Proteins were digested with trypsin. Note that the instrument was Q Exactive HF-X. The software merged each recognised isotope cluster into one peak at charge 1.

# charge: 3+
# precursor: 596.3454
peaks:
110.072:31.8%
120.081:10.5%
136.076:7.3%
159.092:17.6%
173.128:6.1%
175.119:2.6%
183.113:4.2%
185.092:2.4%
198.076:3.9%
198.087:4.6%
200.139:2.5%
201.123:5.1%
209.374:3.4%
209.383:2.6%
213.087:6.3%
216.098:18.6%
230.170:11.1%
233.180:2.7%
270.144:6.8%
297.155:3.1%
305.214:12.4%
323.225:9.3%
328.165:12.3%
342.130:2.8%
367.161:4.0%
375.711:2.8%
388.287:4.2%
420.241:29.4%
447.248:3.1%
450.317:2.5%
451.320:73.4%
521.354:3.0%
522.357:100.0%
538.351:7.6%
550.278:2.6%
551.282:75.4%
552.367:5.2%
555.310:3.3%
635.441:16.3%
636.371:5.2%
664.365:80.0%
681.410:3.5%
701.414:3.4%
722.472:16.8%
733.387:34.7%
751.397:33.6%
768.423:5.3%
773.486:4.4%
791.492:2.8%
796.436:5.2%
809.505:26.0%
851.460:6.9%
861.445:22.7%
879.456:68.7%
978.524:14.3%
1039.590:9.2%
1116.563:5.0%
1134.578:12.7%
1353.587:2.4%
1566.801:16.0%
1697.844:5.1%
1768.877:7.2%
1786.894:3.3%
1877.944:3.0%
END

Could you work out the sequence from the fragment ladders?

Precursor (3+) at m/z 596.3454: neutral mass 1786.014 Da.

In the y series, reading runs from the C-terminus and begins at water plus a proton (19.018):
y1 451.320: +432.302 = K(+304.21)
y2 522.357: +71.037 = A
y3 635.441: +113.084 = L/I
y4 722.472: +87.031 = S
y5 809.505: +87.033 = S
What remains between the final y ion and the whole peptide (MH+)? 977.52 = a gap (residues unknown)

b series, read from the N-terminus, starting from a proton (1.007):
b1 420.241: +419.234 = a gap consistent with D, after taking off the terminal +304.21
b2 551.282: +131.041 = M
b3 664.365: +113.083 = L/I
b4 751.397: +87.032 = S
b5 879.456: +128.059 = Q
b6 978.524: +99.068 = V

Reading, N- to C-terminus: (419.234 Da)MLSQVSSLAK[TMTpro] (unresolved stretches are given as masses). L = Leu or Ile.

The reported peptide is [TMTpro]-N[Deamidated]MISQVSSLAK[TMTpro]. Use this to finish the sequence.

419.234 = [TMTpro]-N[Deamidated] (calculated 419.234)
Peptide mass: 1786.016 Da (calculated).

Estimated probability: 99%
Interpreted peaks:
173.13	internal IS-CO
183.11	internal IS-H2O
198.09	internal SQ-H2O
201.12	internal IS
216.10	internal SQ
305.21	cleaved tag
420.24	b1
451.32	y1
522.36	y2
551.28	b2
635.44	y3
636.37	a3
664.37	b3
722.47	y4
733.39	b4-H2O
751.40	b4
791.49	y5-H2O
809.51	y5
851.46	a5
861.45	b5-H2O
879.46	b5
978.52	b6
1134.58	b8-H2O